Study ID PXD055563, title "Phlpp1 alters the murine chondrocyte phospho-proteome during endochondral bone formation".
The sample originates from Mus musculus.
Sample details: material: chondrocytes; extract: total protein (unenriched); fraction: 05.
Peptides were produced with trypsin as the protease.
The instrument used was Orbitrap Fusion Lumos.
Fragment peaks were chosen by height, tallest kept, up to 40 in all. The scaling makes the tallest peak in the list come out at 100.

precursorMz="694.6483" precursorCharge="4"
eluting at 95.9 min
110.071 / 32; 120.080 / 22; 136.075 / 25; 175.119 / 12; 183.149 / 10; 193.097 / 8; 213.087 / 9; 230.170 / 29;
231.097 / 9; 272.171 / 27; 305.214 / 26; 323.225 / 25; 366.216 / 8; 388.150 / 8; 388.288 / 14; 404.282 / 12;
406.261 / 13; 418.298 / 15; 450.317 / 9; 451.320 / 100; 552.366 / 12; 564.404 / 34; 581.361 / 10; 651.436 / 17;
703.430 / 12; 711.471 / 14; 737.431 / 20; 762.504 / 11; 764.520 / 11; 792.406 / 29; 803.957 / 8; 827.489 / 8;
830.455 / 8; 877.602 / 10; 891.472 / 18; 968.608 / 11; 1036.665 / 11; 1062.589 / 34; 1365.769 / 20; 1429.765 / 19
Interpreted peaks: {"immonium H": 110.071, "immonium F": 120.080, "intact tag": 305.214, "b1": 418.298, "y1": 451.320, "y2": 564.404, "y3": 711.471, "y6": 968.608, "b4": 1036.665, "b7-CH4SO": 1365.769, "b7": 1429.765}
Match: (tmtpro)-LK(tmtpro)GEM(ox)MDLQHGSLFLK(tmtpro) (prob. 55%); else (tmtpro)-LK(tmtpro)GEMM(ox)DLQHGSLFLK(tmtpro) (prob. 35%)
The site of the modification is ambiguous.
Protein match: L-lactate dehydrogenase A chain (Ldha, P06151) | Organism: Mus musculus | Observed mass: 2774.564 Da